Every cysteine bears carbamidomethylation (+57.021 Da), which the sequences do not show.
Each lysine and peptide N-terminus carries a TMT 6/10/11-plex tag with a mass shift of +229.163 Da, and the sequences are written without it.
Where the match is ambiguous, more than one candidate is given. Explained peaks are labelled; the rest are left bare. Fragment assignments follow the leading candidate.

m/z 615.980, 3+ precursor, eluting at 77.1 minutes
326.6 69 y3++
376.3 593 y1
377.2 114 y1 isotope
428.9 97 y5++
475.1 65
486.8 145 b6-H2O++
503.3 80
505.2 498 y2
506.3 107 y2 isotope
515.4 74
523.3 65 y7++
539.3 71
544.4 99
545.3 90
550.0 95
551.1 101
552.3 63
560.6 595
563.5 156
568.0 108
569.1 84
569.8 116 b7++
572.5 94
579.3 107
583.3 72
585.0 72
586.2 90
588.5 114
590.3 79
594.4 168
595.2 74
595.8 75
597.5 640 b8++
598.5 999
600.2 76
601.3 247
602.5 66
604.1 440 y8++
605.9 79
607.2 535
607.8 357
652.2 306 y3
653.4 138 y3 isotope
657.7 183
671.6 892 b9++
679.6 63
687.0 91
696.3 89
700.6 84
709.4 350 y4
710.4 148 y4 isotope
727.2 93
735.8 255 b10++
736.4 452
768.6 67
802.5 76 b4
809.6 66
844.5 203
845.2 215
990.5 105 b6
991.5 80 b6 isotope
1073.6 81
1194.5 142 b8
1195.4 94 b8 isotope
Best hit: YDMYSTFGFEK (confidence 0.99)
Matched intensity: 45%
Backbone bonds with an ion: 7 of 10
From protein: Threonine--tRNA ligase (thrS, Q8XE27)
Taxon: Escherichia coli
Neutral mass: 1844.918 Da
Order taken from the database: Y1-M3, S5-T6

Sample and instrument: Taxon: Escherichia coli. Experimental condition: strain: DH5-alpha; material: cell lysate digest; medium: LB broth. The protease used was trypsin. MS/MS on Orbitrap Fusion, fragmentation by CID. Low-resolution MS/MS; allow 0.5 m/z on fragment masses.